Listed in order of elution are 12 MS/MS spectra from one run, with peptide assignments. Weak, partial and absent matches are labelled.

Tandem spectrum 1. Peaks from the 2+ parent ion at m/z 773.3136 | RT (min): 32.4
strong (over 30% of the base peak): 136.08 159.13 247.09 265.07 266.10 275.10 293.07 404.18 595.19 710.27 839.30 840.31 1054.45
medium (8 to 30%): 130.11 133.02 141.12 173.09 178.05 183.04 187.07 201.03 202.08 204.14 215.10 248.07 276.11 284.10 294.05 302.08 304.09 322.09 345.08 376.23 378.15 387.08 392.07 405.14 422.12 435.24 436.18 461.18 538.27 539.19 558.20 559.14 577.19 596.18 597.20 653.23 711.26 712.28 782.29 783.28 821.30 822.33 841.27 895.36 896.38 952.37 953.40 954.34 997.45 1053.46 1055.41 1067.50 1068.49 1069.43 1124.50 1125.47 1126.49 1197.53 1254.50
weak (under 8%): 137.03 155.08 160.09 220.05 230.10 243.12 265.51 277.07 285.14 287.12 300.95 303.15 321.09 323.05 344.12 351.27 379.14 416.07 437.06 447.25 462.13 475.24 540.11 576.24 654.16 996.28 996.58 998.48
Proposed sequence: EYEATLEDC[+57.0215]C[+57.0215]AK[+57.0215], probability 50%; or EYEATLED[+57.0215]C[+57.0215]C[+57.0215]AK, probability 15%; or EYEATLE[+57.0215]DC[+57.0215]C[+57.0215]AK, probability 10%
The doubt is over which residue is modified.
Fragment matches (best match): 204.14 is y1 | 435.24 is y3 | 595.19 is y4 | 710.27 is y5 | 839.30 is y6 | 952.37 is y7 | 1053.46 is y8 | 1124.50 is y9 | 293.07 is b2 | 422.12 is b3 | 187.07 is y1-17 | 577.19 is y4-18 | 821.30 is y6-18 | 404.18 is b3-18 | 475.24 is b4-18 | 576.24 is b5-18 | 265.07 is a2 | 275.10 is y2 or b2-18 | 136.08 is imm Y

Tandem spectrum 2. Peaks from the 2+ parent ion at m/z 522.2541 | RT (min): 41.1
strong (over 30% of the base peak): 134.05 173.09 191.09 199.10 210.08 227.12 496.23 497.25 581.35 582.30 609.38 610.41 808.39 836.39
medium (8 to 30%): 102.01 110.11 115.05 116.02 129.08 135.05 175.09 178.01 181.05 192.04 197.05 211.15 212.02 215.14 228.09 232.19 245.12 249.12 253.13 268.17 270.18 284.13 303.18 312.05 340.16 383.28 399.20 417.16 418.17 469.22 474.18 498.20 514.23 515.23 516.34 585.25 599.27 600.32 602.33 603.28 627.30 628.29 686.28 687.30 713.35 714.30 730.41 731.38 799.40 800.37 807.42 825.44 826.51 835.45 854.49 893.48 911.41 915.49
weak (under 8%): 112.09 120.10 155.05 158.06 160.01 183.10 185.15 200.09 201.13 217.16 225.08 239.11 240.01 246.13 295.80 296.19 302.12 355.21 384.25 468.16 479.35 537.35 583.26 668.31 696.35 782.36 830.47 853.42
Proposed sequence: EDLRLPEGD, probability 99%
Fragment matches: 134.05 is y1 | 191.09 is y2 | 417.16 is y4 | 686.28 is y6 | 799.40 is y7 | 245.12 is b2 | 514.23 is b4 | 627.30 is b5 | 853.42 is b7 | 116.02 is y1-18 | 302.12 is y3-18 | 399.20 is y4-18 | 668.31 is y6-18 | 782.36 is y7-17 | 227.12 is b2-18 | 340.16 is b3-18 | 496.23 is b4-18 | 609.38 is b5-18 | 835.45 is b7-18 | 893.48 is b8-17 | 102.01 is a1 | 217.16 is a2 | 696.35 is a6 | 515.23 is b4 13C

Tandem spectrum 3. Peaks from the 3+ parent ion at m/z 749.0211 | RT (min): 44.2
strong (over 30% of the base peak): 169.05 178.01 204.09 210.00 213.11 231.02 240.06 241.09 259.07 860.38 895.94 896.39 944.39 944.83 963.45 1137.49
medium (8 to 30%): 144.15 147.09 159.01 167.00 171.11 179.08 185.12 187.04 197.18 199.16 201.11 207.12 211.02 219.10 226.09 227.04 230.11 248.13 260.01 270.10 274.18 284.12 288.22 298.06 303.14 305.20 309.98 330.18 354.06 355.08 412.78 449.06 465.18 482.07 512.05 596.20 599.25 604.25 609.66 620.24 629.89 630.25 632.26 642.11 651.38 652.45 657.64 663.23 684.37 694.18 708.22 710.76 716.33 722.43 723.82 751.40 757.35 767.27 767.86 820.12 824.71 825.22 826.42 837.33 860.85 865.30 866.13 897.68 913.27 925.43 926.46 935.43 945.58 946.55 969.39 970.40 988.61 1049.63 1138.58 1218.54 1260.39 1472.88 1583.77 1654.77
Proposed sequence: EEVPAADLSDRVPDTE[+57.0215]SETK, probability 35%; or EEVPAADLSDRVPDTESE[+57.0215]TK, probability 30%; or EEVPAADLSDRVPDTESETK[+57.0215], probability 5%
The doubt is over which residue is modified.
Fragment matches (best match): 147.09 is y1 | 248.13 is y2 | 751.40 is y6 | 963.45 is y8 | 1218.54 is y10 | 609.66 is y10^2+ | 710.76 is y12^2+ | 767.27 is y13^2+ | 860.38 is y15^2+ | 896.39 is y16^2+ | 944.39 is y17^2+ | 630.25 is y17^3+ | 663.23 is y18^3+ | 259.07 is b2 | 642.11 is b12^2+ | 230.11 is y2-18 | 632.26 is y5-18 | 241.09 is b2-18 | 231.02 is a2 | 330.18 is a3 | 825.22 is y14^2+ or b8

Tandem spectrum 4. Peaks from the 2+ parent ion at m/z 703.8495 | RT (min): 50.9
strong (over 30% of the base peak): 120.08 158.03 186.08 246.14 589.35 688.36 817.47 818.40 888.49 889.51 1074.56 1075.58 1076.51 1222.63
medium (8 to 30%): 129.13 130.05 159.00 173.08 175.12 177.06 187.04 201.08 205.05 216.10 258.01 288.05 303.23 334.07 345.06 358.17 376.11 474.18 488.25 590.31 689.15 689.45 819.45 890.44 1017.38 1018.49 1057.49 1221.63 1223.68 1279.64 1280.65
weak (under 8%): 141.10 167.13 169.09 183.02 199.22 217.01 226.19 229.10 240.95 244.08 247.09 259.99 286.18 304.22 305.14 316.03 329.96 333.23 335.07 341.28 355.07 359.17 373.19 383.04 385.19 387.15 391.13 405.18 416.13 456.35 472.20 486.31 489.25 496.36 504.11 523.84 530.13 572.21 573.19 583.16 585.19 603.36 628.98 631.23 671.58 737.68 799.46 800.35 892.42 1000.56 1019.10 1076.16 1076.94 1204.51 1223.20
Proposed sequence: [+57.0215]-AGFGEAEVTLEAR, probability 80%
Fragment matches: 175.12 is y1 | 246.14 is y2 | 488.25 is y4 | 589.35 is y5 | 688.36 is y6 | 345.06 is y6^2+ | 817.47 is y7 | 888.49 is y8 | 1074.56 is y10 | 1221.63 is y11 | 129.13 is b1 | 186.08 is b2 | 333.23 is b3 | 590.31 is b6 | 818.40 is b8 | 229.10 is y2-17 | 358.17 is y3-17 | 799.46 is y7-18 | 1000.56 is y9-17 | 1057.49 is y10-17 | 158.03 is a2 | 120.08 is imm F | 819.45 is b8 13C

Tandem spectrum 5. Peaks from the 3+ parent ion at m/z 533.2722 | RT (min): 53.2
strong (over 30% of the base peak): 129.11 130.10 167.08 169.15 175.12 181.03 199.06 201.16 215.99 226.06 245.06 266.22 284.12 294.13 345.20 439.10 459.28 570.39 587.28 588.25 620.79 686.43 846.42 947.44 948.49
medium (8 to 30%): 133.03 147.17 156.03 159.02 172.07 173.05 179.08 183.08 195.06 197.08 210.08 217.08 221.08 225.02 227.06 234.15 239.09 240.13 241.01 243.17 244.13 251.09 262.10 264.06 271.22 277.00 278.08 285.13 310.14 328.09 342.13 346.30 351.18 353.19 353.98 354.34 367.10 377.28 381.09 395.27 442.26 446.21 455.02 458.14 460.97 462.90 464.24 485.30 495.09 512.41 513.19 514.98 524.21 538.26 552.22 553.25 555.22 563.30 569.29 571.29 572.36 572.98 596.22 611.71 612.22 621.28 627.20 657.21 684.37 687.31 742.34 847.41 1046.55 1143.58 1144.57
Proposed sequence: EDIPPVTC[+57.0215]VQNGLR, probability 99%
Fragment matches: 175.12 is y1 | 345.20 is y3 | 459.28 is y4 | 587.28 is y5 | 294.13 is y5^2+ | 686.43 is y6 | 846.42 is y7 | 947.44 is y8 | 1046.55 is y9 | 1143.58 is y10 | 572.36 is y10^2+ | 620.79 is y11^2+ | 245.06 is b2 | 552.22 is b5 | 570.39 is b10^2+ | 627.20 is b11^2+ | 442.26 is y4-17 | 569.29 is y5-18 | 524.21 is a5 or y9^2+ | 588.25 is y5 13C | 687.31 is y6 13C | 847.41 is y7 13C | 948.49 is y8 13C | 1144.57 is y10 13C

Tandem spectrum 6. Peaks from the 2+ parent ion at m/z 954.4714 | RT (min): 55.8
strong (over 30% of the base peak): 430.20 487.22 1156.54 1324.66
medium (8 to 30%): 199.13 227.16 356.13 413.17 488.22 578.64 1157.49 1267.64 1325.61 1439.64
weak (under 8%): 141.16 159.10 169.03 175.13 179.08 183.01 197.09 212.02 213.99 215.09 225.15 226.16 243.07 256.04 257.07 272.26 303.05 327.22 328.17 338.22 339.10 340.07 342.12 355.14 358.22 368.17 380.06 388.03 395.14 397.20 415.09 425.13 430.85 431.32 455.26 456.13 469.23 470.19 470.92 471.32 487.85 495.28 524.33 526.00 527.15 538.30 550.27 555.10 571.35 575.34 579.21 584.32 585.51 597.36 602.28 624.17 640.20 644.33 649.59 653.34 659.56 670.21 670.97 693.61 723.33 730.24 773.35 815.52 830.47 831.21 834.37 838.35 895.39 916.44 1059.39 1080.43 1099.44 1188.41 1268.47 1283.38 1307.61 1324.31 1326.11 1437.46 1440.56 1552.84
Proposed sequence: LLELDPAPNDEVD[+57.0215]PGTR, probability 40%; or LLELDPAPND[+57.0215]EVDPGTR, probability 15%; or LLELDPAPNDE[+57.0215]VDPGTR, probability 15%
The doubt is over which residue is modified.
Fragment matches (best match): 175.13 is y1 | 430.20 is y4 | 602.28 is y5 | 830.47 is y7 | 1059.39 is y9 | 1156.54 is y10 | 578.64 is y10^2+ | 1324.66 is y12 | 1439.64 is y13 | 227.16 is b2 | 356.13 is b3 | 469.23 is b4 | 584.32 is b5 | 413.17 is y4-17 | 1307.61 is y12-17 | 338.22 is b3-18 | 199.13 is a2 | 328.17 is a3 | 653.34 is a6 | 585.51 is b5 13C | 1157.49 is y10 13C | 1325.61 is y12 13C | 1440.56 is y13 13C

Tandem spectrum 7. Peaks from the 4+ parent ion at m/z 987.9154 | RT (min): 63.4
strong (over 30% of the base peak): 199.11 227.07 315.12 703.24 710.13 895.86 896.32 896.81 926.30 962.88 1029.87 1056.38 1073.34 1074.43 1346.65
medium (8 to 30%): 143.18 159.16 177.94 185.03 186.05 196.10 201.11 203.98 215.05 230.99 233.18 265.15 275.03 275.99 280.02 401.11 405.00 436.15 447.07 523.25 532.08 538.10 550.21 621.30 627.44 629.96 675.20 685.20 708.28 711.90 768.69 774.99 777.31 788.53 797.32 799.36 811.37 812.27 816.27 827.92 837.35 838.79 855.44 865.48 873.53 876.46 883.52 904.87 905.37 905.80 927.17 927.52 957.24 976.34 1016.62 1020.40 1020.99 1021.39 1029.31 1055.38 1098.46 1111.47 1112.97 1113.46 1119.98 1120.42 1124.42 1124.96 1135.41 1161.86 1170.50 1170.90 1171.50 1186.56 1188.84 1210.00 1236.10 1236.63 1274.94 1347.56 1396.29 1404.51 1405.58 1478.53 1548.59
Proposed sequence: LTDPHGPFAQC[+57.0215]H[+57.0215]SAVDPSTYYSNC[+57.0215]LFDTC[+57.0215]NC[+57.0215]EK, probability 45%; or LTDPH[+57.0215]GPFAQC[+57.0215]HSAVDPSTYYSNC[+57.0215]LFDTC[+57.0215]NC[+57.0215]EK, probability 15%; or LTD[+57.0215]PHGPFAQC[+57.0215]HSAVDPSTYYSNC[+57.0215]LFDTC[+57.0215]NC[+57.0215]EK, probability 5%
The doubt is over which residue is modified.
Fragment matches (best match): 436.15 is y3 | 550.21 is y4 | 811.37 is y6 | 926.30 is y7 | 1073.34 is y8 | 1186.56 is y9 | 1346.65 is y10 | 215.05 is b2 | 621.30 is b6 | 865.48 is b8 | 895.86 is b16^2+ | 1119.98 is b20^2+ | 1055.38 is y8-18 | 1056.38 is y8-17 | 1236.10 is b22-18^2+ | 837.35 is a8 | 710.13 is y5 or b12^2+ | 927.17 is y7 13C | 1074.43 is y8 13C | 1347.56 is y10 13C

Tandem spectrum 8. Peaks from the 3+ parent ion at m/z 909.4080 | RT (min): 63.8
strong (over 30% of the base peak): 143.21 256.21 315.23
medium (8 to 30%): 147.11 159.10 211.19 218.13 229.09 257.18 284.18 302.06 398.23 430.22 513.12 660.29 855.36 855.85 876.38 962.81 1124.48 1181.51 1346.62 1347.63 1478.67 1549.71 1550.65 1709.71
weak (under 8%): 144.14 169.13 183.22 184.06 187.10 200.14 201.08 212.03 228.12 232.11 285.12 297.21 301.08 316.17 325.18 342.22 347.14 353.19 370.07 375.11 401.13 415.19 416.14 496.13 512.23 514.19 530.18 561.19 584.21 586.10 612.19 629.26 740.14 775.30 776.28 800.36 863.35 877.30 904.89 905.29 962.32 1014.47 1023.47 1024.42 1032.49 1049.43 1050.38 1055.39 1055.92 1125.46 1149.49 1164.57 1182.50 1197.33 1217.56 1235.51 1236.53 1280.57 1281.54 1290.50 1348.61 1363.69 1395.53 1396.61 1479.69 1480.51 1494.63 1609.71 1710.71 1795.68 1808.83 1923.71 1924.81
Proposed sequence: no peptide assigned

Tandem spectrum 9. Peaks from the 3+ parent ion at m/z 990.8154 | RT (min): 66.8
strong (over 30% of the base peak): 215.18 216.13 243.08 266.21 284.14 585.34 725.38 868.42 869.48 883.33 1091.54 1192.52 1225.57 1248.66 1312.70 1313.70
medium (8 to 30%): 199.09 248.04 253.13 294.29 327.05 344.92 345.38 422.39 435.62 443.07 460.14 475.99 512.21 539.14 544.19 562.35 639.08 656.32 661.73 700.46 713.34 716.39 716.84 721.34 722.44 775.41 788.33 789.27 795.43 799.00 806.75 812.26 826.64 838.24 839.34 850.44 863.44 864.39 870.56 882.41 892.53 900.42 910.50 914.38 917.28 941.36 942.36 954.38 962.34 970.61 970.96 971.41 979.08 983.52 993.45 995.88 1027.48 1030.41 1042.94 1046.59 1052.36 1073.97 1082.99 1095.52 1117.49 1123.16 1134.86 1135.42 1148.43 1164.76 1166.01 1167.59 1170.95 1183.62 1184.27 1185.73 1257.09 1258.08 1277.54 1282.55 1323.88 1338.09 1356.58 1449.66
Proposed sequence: IESQEN[+0.9840]SKLSQEFHSLEDKLDLDHK, probability 90%
Fragment matches: 284.14 is y2 | 512.21 is y4 | 868.42 is y7 | 983.52 is y8 | 1225.57 is y10 | 1312.70 is y11 | 1449.66 is y12 | 725.38 is y12^2+ | 799.00 is y13^2+ | 863.44 is y14^2+ | 970.96 is y16^2+ | 1027.48 is y17^2+ | 1091.54 is y18^2+ | 1192.52 is y20^2+ | 1257.09 is y21^2+ | 243.08 is b2 | 789.27 is b7 | 917.28 is b8 | 1030.41 is b9 | 1117.49 is b10 | 266.21 is y2-18 | 850.44 is y7-18 | 1095.52 is y9-17 | 864.39 is b15-18^2+ | 1042.94 is b18-18^2+ | 215.18 is a2 | 1313.70 is y11 13C

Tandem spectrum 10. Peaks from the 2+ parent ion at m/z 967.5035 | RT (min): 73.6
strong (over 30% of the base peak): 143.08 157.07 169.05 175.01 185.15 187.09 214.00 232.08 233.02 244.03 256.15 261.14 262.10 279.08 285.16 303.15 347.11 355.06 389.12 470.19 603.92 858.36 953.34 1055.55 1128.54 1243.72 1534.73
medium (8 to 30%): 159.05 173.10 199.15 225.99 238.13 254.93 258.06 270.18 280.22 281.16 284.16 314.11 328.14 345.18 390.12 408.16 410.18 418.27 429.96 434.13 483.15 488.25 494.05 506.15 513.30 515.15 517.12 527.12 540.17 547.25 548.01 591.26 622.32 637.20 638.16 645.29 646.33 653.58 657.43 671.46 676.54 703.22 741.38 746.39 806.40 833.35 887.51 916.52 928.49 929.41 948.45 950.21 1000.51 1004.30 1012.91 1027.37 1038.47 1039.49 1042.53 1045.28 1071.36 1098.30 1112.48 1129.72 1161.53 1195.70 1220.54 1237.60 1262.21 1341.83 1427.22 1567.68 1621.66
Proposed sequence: AAAVSSGFDGAIQLVSLN[+0.9840]GR, probability 98%
Fragment matches: 175.01 is y1 | 232.08 is y2 | 347.11 is y3 | 547.25 is y5 | 646.33 is y6 | 887.51 is y8 | 1000.51 is y9 | 1128.54 is y11 | 1243.72 is y12 | 622.32 is y12^2+ | 1534.73 is y15 | 1621.66 is y16 | 143.08 is b2 | 214.00 is b3 | 806.40 is b9 | 157.07 is y1-18 | 741.38 is y7-18 | 285.16 is a4 | 1129.72 is y11 13C

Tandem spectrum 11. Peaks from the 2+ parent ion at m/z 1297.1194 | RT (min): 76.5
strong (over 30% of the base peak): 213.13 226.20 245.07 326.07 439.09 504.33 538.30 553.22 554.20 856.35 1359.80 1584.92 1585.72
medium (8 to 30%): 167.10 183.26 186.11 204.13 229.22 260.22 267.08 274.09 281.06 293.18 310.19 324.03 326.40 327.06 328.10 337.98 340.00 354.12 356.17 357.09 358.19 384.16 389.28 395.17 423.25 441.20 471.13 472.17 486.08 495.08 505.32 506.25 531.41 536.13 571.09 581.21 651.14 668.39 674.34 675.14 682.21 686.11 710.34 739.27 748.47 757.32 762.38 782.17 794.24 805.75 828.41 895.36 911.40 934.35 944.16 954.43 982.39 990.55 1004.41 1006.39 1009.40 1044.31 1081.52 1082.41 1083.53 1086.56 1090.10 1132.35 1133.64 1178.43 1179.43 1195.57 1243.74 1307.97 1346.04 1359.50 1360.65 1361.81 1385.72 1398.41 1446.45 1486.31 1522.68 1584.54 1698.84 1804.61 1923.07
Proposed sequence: EDPDPLDLNPQPEESQDAVPFLK, probability 99%
Fragment matches: 260.22 is y2 | 504.33 is y4 | 674.34 is y6 | 1004.41 is y9 | 1133.64 is y10 | 1359.80 is y12 | 1584.92 is y14 | 1698.84 is y15 | 245.07 is b2 | 782.17 is b7 | 895.36 is b8 | 1009.40 is b9 | 1804.61 is b16 | 389.28 is y3-18 | 324.03 is b3-18 | 439.09 is b4-18 | 536.13 is b5-18 | 505.32 is y4 13C | 675.14 is y6 13C | 1360.65 is y12 13C | 1585.72 is y14 13C

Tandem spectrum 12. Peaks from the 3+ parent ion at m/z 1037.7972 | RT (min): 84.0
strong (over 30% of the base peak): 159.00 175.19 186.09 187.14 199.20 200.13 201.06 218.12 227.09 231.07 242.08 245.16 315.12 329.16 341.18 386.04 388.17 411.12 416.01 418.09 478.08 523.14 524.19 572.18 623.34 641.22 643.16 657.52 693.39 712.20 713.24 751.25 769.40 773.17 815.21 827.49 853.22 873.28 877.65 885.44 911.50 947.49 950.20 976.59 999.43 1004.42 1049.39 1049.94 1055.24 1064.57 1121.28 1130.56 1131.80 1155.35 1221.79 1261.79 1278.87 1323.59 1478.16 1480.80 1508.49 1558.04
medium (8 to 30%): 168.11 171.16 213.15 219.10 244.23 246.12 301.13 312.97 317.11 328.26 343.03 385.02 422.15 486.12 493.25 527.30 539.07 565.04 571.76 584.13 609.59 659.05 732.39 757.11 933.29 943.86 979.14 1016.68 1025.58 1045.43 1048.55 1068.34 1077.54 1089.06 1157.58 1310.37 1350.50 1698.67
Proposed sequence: C[+39.9949]NQWSALSGGILTC[+57.0215]TGEESTEDC[+57.0215]IAAVAK, probability 35%
Fragment matches: 218.12 is y2 | 317.11 is y3 | 388.17 is y4 | 732.39 is y7 | 976.59 is y9 | 1077.54 is y10 | 386.04 is b3 | 659.05 is b5 | 422.15 is b7^2+ | 1157.58 is b11 | 1068.34 is b20^2+ | 200.13 is y2-18 | 1025.58 is y19-18^2+ | 572.18 is b4 or y6 | 159.00 is imm W

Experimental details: Digestion of the proteins employed trypsin. Tandem mass spectra were obtained by HCD. Expect fragment mass errors of up to 0.5 m/z.